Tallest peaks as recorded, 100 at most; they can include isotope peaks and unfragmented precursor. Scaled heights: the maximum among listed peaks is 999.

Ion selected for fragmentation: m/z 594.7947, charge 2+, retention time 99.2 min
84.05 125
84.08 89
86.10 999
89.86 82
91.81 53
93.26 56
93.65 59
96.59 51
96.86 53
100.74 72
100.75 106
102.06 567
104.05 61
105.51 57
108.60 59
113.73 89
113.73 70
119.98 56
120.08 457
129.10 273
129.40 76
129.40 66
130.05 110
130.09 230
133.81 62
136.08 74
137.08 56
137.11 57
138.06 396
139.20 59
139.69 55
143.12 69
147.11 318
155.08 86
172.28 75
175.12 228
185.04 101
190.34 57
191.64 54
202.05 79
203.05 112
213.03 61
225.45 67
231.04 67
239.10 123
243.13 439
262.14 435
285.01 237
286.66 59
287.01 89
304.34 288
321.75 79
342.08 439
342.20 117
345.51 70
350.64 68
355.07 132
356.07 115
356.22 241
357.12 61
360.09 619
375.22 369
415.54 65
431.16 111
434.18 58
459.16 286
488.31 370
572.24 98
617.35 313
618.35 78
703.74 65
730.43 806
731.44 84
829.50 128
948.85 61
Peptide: C(+39.99)SEVLELIDK - 0.75
Observed mass: 1187.575 Da
Peak identities: 84.05 E-H2O immonium, 84.08 K-NH3 immonium, 86.10 L/I immonium, 102.06 E immonium, 129.10 y1-H2O, 130.09 y1-NH3, 147.11 y1, 203.05 a2, 213.03 b2-H2O, 231.04 b2, 243.13 internal LE, 262.14 y2, 342.08 b3-H2O, 342.20 internal EVL, 356.22 internal LEL, 360.09 b3, 375.22 y3, 431.16 a4, 459.16 b4, 488.31 y4, 572.24 b5, 617.35 y5, 618.35 y5 isotope, 730.43 y6, 731.44 y6 isotope, 829.50 y7

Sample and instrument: Protease used: trypsin. MS instrument: Q Exactive.